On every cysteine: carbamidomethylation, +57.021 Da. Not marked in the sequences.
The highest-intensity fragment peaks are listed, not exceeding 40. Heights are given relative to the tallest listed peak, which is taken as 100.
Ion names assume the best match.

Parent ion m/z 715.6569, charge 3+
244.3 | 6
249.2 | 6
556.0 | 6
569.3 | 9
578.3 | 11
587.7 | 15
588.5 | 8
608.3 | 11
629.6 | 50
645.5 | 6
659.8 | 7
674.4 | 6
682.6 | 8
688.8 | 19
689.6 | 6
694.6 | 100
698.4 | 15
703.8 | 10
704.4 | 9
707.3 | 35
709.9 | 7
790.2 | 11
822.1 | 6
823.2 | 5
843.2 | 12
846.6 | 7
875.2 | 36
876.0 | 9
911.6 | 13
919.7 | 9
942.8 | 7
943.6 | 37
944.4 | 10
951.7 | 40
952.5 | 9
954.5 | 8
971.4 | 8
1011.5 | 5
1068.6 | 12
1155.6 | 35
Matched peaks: y2 at 244.3; y10++ at 587.7; y6 or y16+++ at 629.6; y11++ at 645.5; b11++ at 694.6; y13++ at 790.2; y14++ at 846.6; y15++ at 875.2; y16++ at 943.6; b16++ at 951.7; b8 at 971.4
Candidate: CVHGICEDLM(+15.99)REQAGEPK
Probability correct: 0.99
Alternatives: -
Mods: oxidation on M10
Elemental formula: C86H141N27O31S3
Monoisotopic mass: 2143.9449 Da
Precursor error: +1.9 ppm
Share of listed intensity explained: 50%

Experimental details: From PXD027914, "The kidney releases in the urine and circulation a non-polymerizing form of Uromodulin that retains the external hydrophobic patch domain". The sample under study is from Homo sapiens. Recorded for this sample: method: Orbitrap Fusion Lumos, trypsin digest, CID. Enzymatic digestion was performed using trypsin. Frag. method: CID. Fragment masses are of low resolution, good to about 0.5 m/z.